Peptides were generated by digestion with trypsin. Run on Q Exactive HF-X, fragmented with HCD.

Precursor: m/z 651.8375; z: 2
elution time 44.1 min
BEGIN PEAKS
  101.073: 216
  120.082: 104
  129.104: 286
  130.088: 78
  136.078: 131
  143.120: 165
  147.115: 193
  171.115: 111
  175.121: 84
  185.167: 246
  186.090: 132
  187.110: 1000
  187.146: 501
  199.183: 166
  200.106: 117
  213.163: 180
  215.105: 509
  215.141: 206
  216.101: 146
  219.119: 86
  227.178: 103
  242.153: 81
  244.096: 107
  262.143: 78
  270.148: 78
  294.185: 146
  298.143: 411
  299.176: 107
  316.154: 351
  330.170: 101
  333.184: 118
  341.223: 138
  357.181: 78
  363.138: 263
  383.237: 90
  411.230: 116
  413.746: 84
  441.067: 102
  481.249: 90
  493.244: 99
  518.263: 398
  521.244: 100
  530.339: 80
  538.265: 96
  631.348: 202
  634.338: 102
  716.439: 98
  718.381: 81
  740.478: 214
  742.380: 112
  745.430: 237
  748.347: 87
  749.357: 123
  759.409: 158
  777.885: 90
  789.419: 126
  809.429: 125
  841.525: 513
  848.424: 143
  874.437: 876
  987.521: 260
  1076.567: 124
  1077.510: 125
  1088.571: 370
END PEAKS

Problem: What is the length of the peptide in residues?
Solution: Peptide length = 12 residues.

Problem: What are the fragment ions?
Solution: {"101.073": "imm. Q", "129.104": "y1-18", "130.088": "y1-17", "143.120": "internal-LG-28", "147.115": "y1", "171.115": "internal-LG", "186.090": "internal-GQ", "187.110": "a2", "187.146": "internal-TI-28", "200.106": "internal-QA", "215.105": "b2", "215.141": "internal-TI", "216.101": "internal-DQ-28", "242.153": "internal-QL", "244.096": "internal-DQ", "262.143": "y2", "298.143": "b3-18", "299.176": "internal-QLG", "316.154": "b3", "330.170": "internal-TID", "333.184": "y3", "357.181": "internal-IDQ", "411.230": "b4-18", "518.263": "y5", "631.348": "y6", "742.380": "y7-17", "759.409": "y7", "874.437": "y8", "987.521": "y9", "1088.571": "y10"}

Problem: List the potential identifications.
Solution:
#1 DVTIDQLGQAS(fo)K | fairly confident

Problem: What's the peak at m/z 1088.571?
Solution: m/z 1088.571 is labelled y10, which refers to the last 10 residues (TIDQLGQASK), charge 1+.

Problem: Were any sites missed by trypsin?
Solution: None.